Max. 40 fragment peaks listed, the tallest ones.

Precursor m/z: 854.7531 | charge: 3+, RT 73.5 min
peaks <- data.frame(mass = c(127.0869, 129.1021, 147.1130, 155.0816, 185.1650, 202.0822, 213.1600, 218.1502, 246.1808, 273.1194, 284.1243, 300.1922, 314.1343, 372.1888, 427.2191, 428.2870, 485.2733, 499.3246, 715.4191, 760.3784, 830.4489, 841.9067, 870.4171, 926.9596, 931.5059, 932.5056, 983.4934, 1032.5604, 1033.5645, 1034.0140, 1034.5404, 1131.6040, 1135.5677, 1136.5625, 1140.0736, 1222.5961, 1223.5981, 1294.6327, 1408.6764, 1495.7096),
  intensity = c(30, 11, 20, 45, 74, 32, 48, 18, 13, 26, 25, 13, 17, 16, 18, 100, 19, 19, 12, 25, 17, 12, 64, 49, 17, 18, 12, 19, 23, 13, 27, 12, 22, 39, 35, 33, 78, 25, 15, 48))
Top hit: GPEPDTIIGYSGEDYPRAAPTEVK
Est. probability: 0.90
Mods: none; Chemical formula: C113H172N28O40; Precursor mass error: +3.5 ppm; Intensity explained: 35%; Bonds covered: 11 of 23; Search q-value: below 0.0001; From protein: Neurofascin (Nfasc, A0A087WPX3); Neutral mass: 2561.237 Da
Ion assignments: 870.42 y16++; 926.96 y17++; 155.08 b2; 1140.07 y21++; 127.09 a2; 284.12 b3; 760.38 y14++; 147.11 y1; 427.22 internal PDTI; 314.13 internal PDT; 1034.01 y19++; 246.18 y2; 1131.60 y10; 841.91 y15++; 983.49 y18++; 129.10 y1-H2O

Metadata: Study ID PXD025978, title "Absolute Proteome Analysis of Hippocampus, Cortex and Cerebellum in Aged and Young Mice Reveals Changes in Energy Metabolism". Organism: Mus musculus. The sample: strain: C57BL/10J; extract: SDS lysate, MED FASP LysC and trypsin digest. The proteins underwent trypsin digestion. The instrument in this experiment was Q Exactive HF; ions were fragmented by HCD.